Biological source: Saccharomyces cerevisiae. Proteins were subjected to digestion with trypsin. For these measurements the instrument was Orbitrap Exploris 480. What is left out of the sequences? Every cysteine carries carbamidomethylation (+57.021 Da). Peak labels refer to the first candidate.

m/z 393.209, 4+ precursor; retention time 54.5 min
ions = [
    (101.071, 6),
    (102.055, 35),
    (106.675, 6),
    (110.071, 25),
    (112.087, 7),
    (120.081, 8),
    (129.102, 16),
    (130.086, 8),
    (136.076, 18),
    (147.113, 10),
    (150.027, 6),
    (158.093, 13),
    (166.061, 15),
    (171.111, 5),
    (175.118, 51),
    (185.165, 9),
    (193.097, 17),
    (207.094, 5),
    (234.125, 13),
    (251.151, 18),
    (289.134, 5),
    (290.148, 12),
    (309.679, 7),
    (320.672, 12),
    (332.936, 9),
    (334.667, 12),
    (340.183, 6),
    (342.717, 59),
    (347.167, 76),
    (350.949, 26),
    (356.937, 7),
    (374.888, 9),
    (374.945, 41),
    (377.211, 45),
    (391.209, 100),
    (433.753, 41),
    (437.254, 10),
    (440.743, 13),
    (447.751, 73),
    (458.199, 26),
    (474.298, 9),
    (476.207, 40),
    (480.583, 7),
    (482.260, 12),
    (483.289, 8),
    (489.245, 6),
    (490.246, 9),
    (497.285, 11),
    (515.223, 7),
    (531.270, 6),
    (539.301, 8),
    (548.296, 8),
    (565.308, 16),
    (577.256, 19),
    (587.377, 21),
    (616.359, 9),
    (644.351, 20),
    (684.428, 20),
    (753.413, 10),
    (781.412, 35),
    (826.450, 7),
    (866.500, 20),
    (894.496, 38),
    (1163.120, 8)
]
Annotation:
m/z 102.055: immonium E
m/z 110.071: immonium H
m/z 112.087: immonium R-NH3
m/z 136.076: immonium Y
m/z 158.093: y1-NH3
m/z 175.118: y1
m/z 251.151: b2
m/z 289.134: y5²⁺
m/z 290.148: y2
m/z 309.679: b5²⁺
m/z 347.167: y3
m/z 391.209: b6²⁺
m/z 447.751: b7²⁺
m/z 458.199: y4-H2O
m/z 476.207: y4
m/z 497.285: b8²⁺
m/z 531.270: int. NRPY
m/z 539.301: b9-NH3²⁺
m/z 577.256: y5
m/z 753.413: a6
m/z 781.412: b6
m/z 866.500: a7
m/z 894.496: b7
Rank 1: IHNRPYLVTEGDR
Match confidence: 99%
Modified residues: none | Formula: C68H108N22O21 | Theoretical neutral mass: 1568.8059 Da | Explained intensity: 53% | Bond coverage: 9 of 12 | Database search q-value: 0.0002 | Source protein: Large ribosomal subunit protein bL21m (MRPL49, P40858) | Organism: Saccharomyces cerevisiae | Neutral mass: 1568.807 Da